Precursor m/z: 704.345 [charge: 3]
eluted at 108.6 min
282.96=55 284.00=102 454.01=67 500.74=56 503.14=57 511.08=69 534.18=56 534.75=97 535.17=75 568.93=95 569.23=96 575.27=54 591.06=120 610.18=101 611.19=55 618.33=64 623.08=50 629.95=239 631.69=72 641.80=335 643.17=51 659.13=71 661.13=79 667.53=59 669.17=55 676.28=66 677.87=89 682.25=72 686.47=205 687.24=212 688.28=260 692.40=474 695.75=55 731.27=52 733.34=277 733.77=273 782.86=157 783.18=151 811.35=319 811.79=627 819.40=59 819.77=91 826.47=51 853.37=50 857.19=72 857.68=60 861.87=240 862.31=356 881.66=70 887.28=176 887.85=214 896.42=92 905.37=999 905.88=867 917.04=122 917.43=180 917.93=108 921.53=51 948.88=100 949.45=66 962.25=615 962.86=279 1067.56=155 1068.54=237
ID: STISTGVGFFDHMLDQLSR
Confidence: 0.99
Mods: none | Elemental formula: C92H143N25O30S | Share of listed intensity explained: 32% | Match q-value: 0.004 | Neutral mass: 2110.013 Da | Residues the ladder does not order: S1-T2, G8-M13, Q16-R19
Peak labels: 503.14 y4 | 618.33 y5 | 641.80 y17+++ | 731.27 y6 | 733.34 y12++ | 782.86 y13++ | 811.79 y14++ | 861.87 y15++ | 896.42 y16-H2O++ | 905.37 y16++ | 962.25 y17++

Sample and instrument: The analysed material came from Rhizobium cf. leguminosarum. Sample conditions: material: whole cell lysate; treatment: sulfoquinovose. Digestion of the proteins employed trypsin. Spectra were acquired by CID fragmentation; the instrument was LTQ Orbitrap Elite. Fragment tolerance: 0.5 m/z.